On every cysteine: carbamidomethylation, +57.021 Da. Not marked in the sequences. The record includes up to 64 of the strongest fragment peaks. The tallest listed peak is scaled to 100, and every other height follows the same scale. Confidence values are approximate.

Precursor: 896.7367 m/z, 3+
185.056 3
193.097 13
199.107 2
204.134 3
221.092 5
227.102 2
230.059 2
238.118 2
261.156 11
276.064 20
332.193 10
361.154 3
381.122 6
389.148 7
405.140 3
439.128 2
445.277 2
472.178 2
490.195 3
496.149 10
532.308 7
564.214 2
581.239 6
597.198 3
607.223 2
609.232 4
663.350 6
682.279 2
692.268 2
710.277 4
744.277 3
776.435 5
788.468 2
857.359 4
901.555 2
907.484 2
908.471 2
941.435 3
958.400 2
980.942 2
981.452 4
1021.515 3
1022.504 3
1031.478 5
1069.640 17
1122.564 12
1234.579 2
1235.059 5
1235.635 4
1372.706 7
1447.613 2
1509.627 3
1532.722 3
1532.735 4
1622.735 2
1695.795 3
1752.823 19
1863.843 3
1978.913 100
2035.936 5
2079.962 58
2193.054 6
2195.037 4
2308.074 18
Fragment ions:
204.134  y2 +GK
261.156  y3 +G
332.193  y4 +A
445.277  y5 +L
532.308  y6 +S
663.350  y7 +M
776.435  y8 +L
1021.515  y10 +NM
1122.564  y11 +T
1372.706  y13 +HL
1532.735  y14 +C
1695.795  y15 +Y
1752.823  y16 +G
941.435  y17²⁺ +E
1978.913  y18 +P
2079.962  y19 +T
2193.054  y20 +I
2308.074  y21 +D
221.092  b2 +GY
381.122  b3 +C
496.149  b4 +D
609.232  b5 +I
710.277  b6 +T
1863.843  y17-H2O
981.452  y18-NH3²⁺
1031.478  y19-H2O²⁺
692.268  b6-H2O
193.097  a2
581.239  a5
199.107  int(TP)
227.102  int(PE)
276.064  int(CD)
389.148  int(CDI)
439.128  int(YCD)
490.195  int(CDIT)
744.277  int(PEGYCH)
Leading candidate: GYCDITPEGYCHLTNMLMSLAGGK
Posterior probability: 99%
Mods: only the fixed ones | Elemental formula: C114H178N30O37S4 | Monoisotopic mass: 2687.1852 Da | Matched intensity: 81% | Bonds covered: 19 of 23 | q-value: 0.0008 | Taxon: Nematostella vectensis

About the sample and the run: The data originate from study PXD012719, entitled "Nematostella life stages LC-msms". Organism: Nematostella vectensis. Digest: trypsin. Run on Q Exactive. Note that fragments of known charge are reported as if singly charged.